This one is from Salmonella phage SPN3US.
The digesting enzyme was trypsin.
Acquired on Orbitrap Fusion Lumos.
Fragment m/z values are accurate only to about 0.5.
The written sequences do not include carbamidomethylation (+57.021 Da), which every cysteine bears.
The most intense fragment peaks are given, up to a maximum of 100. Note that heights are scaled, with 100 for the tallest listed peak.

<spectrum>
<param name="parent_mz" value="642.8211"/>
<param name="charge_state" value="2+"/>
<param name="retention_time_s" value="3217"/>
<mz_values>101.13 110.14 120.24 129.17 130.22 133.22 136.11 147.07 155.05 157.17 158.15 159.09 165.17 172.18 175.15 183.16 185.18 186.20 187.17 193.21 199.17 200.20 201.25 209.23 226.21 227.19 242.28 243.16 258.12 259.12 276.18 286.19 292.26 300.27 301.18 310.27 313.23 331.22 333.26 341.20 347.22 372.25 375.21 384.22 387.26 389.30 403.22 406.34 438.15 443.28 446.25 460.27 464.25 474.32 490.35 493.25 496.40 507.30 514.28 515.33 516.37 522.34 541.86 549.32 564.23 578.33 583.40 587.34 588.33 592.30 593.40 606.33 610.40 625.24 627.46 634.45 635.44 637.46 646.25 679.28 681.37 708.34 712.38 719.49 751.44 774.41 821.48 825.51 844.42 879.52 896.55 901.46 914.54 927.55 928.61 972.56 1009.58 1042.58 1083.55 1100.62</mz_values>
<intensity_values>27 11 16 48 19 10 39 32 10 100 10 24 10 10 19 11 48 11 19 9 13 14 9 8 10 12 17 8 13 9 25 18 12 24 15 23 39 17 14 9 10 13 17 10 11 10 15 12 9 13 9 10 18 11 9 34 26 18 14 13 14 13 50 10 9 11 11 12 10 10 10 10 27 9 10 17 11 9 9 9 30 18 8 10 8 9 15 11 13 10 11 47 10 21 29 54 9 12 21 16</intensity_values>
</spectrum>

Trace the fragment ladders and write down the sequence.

The neutral mass of the precursor (m/z 642.8211, 2+) is 1283.628 Da.

y ions, from the C-terminus, starting at water plus a proton (19.018):
y1 147.07: +128.05 = K/Q
y2 310.27: +163.20 = Y
y3 496.40: +186.13 = W
y4 610.40: +114.00 = N
y5 681.37: +70.97 = A
y6 844.42: +163.05 = Y
y7 901.46: +57.04 = G
y8 972.56: +71.10 = A
y9 1100.62: +128.06 = K/Q
Gap between the last y ion and the whole peptide (MH+): 184.01 = possibly A + L/I, or P + S (order not shown)

b ladder, starting at 1.007 for a proton, read from the N-terminus:
b2 185.18: +184.17 = possibly A + L/I, or P + S (order not shown)
b3 313.23: +128.05 = K/Q
b4 384.22: +70.99 = A

Together the steps give [gap 184.17](K/Q)AGYANWY(K/Q), with each open stretch written as its mass.

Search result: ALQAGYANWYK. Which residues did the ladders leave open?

Gap 184.17 -> AL (184.121)
Total: 1283.630 Da calculated, 1283.628 Da from the precursor.

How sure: firm
Peak identities: y1 147.07 | y2 310.27 | y3 496.40 | y4 610.40 | y5 681.37 | y6 844.42 | y7 901.46 | y8 972.56 | y9 1100.62 | b2 185.18 | b3 313.23 | b4 384.22 | y1-H2O 129.17 | y2-H2O 292.26 | y4-H2O 592.30 | b6-NH3 587.34 | a2 157.17 | immonium Y 136.11 | immonium W 159.09